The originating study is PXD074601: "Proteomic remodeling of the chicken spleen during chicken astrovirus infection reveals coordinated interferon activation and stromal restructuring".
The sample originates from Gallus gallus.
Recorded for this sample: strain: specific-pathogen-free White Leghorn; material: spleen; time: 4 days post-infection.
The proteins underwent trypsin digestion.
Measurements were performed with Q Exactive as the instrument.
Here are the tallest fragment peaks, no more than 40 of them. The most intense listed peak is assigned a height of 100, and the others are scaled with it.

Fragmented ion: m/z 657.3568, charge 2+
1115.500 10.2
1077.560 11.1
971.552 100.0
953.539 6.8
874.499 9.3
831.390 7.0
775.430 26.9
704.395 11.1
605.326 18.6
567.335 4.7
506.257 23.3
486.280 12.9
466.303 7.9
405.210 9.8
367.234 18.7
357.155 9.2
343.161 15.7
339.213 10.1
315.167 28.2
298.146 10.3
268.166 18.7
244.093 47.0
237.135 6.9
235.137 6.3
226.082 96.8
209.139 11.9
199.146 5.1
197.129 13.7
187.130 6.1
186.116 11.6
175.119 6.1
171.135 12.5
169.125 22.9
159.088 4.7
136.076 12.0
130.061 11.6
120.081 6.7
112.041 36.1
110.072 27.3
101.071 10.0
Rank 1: (+42.01)-SNVPVAVVTGSNK
P(correct): 99%
Mods: acetylation on the N-terminus
Formula: C56H96N16O20
Monoisotopic mass: 1312.6987 Da
Precursor error: +0.3 ppm
Intensity explained: 65%
Backbone bonds with an ion: 8 of 12
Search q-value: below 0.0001
Precursor neutral mass: 1312.699 Da
Order not shown by the fragments: S1-N2, G10-K13
Fragment annotation:
- internal VP, 197.129
- internal VV, 199.146
- b2-H2O+, 226.082
- b2+, 244.093
- internal PVA, 268.166
- a3+, 315.167
- b3+, 343.161
- internal VPVA, 367.234
- y4+, 405.210
- internal PVAVV, 466.303
- y10++, 486.280
- y5+, 506.257
- y6+, 605.326
- y7+, 704.395
- y8+, 775.430
- y9+, 874.499
- y10-H2O+, 953.539
- y10+, 971.552